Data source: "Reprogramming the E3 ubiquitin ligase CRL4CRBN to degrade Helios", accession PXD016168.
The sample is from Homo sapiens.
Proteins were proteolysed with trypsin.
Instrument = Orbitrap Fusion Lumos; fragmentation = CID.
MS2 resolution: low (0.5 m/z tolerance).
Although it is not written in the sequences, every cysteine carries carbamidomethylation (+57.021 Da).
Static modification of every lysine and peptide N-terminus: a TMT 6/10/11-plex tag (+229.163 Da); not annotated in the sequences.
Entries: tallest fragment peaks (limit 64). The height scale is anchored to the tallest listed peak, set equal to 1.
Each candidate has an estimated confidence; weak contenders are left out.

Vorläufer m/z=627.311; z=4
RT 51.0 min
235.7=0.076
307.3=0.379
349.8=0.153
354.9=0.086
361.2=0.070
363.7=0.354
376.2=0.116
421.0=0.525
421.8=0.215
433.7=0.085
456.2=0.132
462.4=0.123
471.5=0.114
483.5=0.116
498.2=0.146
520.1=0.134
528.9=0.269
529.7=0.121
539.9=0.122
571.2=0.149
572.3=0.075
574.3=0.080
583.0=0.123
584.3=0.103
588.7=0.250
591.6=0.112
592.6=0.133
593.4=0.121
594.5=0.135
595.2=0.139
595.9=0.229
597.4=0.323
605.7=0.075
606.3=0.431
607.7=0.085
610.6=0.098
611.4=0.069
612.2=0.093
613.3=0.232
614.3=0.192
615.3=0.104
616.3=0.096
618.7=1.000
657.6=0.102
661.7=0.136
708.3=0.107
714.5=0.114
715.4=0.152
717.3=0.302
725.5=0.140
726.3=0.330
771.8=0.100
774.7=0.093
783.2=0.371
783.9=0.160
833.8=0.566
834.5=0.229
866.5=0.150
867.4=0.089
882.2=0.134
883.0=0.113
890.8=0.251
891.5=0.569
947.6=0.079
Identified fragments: y4 (456.2), y5 +D (571.2), y6 +H (708.3), y8 +GT (866.5), y8^2 (433.7), y10^2 +LV (539.9), y11^2 +N(deam) (597.4), y12^2 +E (661.7), y14^2 +DQ (783.2), y15^2 +T (833.8), y17^2 +LN (947.6), b1 +M (361.2), b2 +H (498.2), b3 +D (613.3), b3^2 (307.3), b4 +L (726.3), b4^2 (363.7), b5^2 +N (421.0), b7^2 +TD (528.9), b11^2 (771.8), b3-H2O (595.2), y16^2 or b14-H2O^2 (890.8), y5 iso1 (572.3), y8 iso1 (867.4)
Match: MHDLNTDQEN(deam)LVGTHDAPIR
How sure: 85%
Other possibilities: MHDLN(deam)TDQENLVGTHDAPIR 10%
The peaks do not settle the modification site.
Formula: C102[13C]4H169N30[15N]O37S
Calculated monoisotopic mass: 2505.2121 Da
Cleavages seen: 15 of 19
Protein's organism: Homo sapiens
Residues whose order the peaks leave open: G13-T14, A17-R20